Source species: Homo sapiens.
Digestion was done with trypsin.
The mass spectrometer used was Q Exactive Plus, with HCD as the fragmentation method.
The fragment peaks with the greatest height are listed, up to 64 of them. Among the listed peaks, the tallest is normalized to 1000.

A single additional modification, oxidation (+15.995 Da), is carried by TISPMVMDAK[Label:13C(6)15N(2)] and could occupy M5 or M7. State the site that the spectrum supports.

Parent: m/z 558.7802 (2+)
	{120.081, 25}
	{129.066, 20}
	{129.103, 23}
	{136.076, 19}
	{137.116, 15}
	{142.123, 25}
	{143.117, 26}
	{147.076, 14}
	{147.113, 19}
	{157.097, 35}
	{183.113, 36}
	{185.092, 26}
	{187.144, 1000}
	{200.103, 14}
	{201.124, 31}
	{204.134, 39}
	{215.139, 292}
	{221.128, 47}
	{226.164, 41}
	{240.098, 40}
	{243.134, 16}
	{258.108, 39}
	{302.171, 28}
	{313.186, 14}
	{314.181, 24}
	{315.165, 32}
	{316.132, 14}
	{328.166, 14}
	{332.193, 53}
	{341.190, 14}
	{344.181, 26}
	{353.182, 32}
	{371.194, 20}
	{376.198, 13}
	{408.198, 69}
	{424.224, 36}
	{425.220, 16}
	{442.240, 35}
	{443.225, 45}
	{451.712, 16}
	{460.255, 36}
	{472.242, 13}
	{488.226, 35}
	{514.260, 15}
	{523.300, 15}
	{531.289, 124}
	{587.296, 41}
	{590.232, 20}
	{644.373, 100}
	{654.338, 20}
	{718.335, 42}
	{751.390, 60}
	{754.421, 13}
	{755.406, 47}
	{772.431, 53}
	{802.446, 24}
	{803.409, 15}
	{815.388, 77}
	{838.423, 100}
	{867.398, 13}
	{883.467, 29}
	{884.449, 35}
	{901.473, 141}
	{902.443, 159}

The site is M7, that is, TISPMVM[Oxidation]DAK[Label:13C(6)15N(2)]. When tested against y(4) at 488.226 and y(5) at 587.296, the placement at M7 holds and the placement at M5 does not.

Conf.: 0.99
Peaks accounted for: 226.164: y(2) +AK[Label:13C(6)15N(2)], 341.190: y(3) +D, 488.226: y(4) +M[Oxidation], 587.296: y(5) +V, 718.335: y(6) +M, 815.388: y(7) +P, 408.198: y(7)++, 451.712: y(8)++ +S, 215.139: b(2) +TI, 302.171: b(3) +S, 137.116: y(1)-H2O, 523.300: y(5)-CH4SO, 654.338: y(6)-CH4SO, 751.390: y(7)-CH4SO, 376.198: y(7)-CH4SO++, 838.423: y(8)-CH4SO, 187.144: a(2), 157.097: internal SP-CO, 183.113: internal IS-H2O, 185.092: internal SP, 201.124: internal IS, 316.132: internal SPM, 590.232: internal PMVM[Oxidation]D